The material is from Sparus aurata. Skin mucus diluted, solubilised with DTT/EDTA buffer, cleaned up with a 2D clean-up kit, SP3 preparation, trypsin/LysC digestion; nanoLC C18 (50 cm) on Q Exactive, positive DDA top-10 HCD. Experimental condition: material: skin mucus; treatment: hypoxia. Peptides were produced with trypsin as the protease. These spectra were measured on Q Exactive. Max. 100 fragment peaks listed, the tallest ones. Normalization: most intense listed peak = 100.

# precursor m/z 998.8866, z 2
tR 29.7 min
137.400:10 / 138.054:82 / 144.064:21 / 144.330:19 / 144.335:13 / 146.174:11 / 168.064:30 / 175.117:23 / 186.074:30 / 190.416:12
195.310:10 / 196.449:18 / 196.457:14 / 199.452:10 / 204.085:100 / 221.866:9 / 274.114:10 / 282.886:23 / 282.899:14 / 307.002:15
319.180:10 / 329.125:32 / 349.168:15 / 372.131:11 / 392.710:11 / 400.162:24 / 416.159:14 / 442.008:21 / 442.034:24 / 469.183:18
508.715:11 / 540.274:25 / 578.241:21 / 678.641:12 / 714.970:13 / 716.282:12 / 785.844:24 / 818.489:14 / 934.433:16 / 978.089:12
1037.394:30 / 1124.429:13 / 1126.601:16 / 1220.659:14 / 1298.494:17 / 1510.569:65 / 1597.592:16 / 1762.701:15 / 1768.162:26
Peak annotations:
b3	329.125
y3	349.168
b4	400.162
internal-PC[Carbamidomethyl]AS	416.159
b5-18	469.183
y5	578.241
y9	1037.394
y10	1124.429
y12	1298.494
y14	1510.569
y15	1597.592
Proposed peptide: APC[Carbamidomethyl]ASPDSSSPMAC[Carbamidomethyl]NDSDK
Certainty: fairly confident
Competing matches: none found
Modifications: carbamidomethylation on C3 and carbamidomethylation on C14
Formula: C76H121N23O34S3
Precursor mass error: -1.1 ppm
Matched intensity: 26%
Bonds covered: 8 of 18
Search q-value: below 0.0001
Protein match: PRKC, apoptosis, WT1, regulator (PAWR, A0A671XCL4)
Location: 123-141
Organism: Sparus aurata
Neutral mass: 1995.759 Da
Order not fixed by the main ion series: A1-C3, P6-D7, P11-C14, N15-D16, S17-K19